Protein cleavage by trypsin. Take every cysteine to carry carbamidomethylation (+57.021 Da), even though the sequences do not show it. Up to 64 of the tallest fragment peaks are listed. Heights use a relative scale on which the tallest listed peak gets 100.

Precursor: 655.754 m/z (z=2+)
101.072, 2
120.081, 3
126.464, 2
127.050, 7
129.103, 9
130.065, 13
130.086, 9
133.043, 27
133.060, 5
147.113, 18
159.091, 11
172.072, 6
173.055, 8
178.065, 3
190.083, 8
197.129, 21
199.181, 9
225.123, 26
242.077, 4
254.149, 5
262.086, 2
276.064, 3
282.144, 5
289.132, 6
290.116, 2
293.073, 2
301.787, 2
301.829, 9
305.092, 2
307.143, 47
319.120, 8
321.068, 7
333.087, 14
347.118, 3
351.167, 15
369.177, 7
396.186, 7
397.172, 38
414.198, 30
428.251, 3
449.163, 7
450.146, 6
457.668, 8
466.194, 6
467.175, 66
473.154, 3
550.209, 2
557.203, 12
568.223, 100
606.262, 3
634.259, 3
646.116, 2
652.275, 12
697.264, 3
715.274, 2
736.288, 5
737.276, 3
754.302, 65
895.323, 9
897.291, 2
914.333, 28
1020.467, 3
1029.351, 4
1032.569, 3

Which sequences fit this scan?
[-17.0265]-QLGDCWTCCK, 99%

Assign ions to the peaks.
immonium Q = 101.07, y1-H2O = 129.10, y1-NH3 = 130.09, immonium C(cam) = 133.04, y1 = 147.11, immonium W = 159.09, internal GD = 173.06, a2 = 197.13, b2 = 225.12, a3 = 254.15, internal TC = 262.09, internal DC = 276.06, b3 = 282.14, y2-H2O = 289.13, y2-NH3 = 290.12, internal CC-CO = 293.07, y2 = 307.14, internal CW-CO = 319.12, internal CC = 321.07, internal GDC = 333.09, internal CW = 347.12, a4 = 369.18, b4 = 397.17, y3-H2O = 449.16, y3-NH3 = 450.15, y6^2+ = 457.67, y3 = 467.18, y4-H2O = 550.21, b5 = 557.20, y4 = 568.22, y5-H2O = 736.29, y5-NH3 = 737.28, y5 = 754.30, y6 = 914.33, y7 = 1029.35

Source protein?
Uncharacterized protein (SMACR_05197, A0A8S8ZSJ1), residues 102 to 111.

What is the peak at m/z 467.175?
m/z 467.175, ion y3, the last 3 residues (CCK), charge 1+.